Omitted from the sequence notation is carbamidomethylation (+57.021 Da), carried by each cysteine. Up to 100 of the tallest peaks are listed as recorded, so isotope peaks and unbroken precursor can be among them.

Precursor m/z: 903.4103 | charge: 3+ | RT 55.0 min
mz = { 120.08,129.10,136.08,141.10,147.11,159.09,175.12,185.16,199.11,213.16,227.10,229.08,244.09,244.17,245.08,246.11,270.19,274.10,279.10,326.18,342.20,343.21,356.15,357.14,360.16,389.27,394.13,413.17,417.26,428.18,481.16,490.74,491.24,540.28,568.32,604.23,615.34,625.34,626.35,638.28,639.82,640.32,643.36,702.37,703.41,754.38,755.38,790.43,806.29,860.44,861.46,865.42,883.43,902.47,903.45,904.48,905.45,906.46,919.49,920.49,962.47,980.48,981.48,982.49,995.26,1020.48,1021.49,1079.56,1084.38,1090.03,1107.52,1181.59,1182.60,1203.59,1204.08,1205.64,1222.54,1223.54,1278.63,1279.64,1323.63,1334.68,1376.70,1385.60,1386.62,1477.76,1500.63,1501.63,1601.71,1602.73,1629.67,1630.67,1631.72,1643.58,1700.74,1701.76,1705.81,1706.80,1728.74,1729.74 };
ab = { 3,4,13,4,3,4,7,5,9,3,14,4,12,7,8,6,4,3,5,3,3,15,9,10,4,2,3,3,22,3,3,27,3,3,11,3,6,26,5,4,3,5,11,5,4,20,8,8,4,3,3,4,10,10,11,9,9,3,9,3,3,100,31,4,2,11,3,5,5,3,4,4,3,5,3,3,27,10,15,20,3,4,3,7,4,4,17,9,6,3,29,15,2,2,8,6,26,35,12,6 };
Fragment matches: 175.12 y1 +R, 343.21 y3 +PA, 568.32 y6 +PGA, 625.34 y7 +G, 754.38 y8 +E, 883.43 y9 +E, 980.48 y10 +P, 490.74 y10^2, 540.28 y11^2 +V, 1323.63 y13 +DE, 1601.71 y15 +DY, 270.19 b2 +RL, 417.26 b3 +F, 643.36 b5 +PE, 790.43 b6 +F, 905.45 b7 +D, 1020.48 b8 +D, 1107.52 b9 +S, 1222.54 b10 +D, 1385.60 b11 +Y, 1500.63 b12 +D, 1629.67 b13 +E, 1728.74 b14 +V, 326.18 y3-17, 865.42 y9-18, 962.47 y10-18, 389.27 a3, 1700.74 a14, 199.11 int. PE-28, 227.10 int. PE, 245.08 int. DE, 279.10 int. DY, 356.15 int. PEE, 394.13 int. DYD, 413.17 int. PEEG, 481.16 int. DSDY, 604.23 int. PEFDD, 120.08 imm F, 136.08 imm Y, 491.24 y10^2 isotope, 626.35 y7 isotope, 755.38 y8 isotope, 906.46 b7 isotope, 981.48 y10 isotope, 982.49 y10 2nd isotope, 1223.54 b10 isotope, 1501.63 b12 isotope, 1630.67 b13 isotope, 1729.74 b14 isotope
Plausible peptides: {"RLFPEFDDSDYDEVPEEGPGAPAR": 0.99}
Modifications: none
Calculated monoisotopic mass: 2707.2038 Da
Matched intensity: 65%
Bonds covered: 18 of 23
From protein: Arf-GAP with Rho-GAP domain, ANK repeat and PH domain-containing protein 1 (ARAP1, Q96P48)
Measured neutral mass: 2707.209 Da
Order not fixed by the main ion series: R1-L2, P4-E5, P19-A21, P22-A23

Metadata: This sample is of Homo sapiens origin. Sample conditions: clinical group: histologically normal; time: adult; material: monocytes; extract: basic reversed-phase peptide fractionation; method: basic reversed-phase fractionation, LTQ Orbitrap Elite; fraction: 18. Fragmentation used: HCD.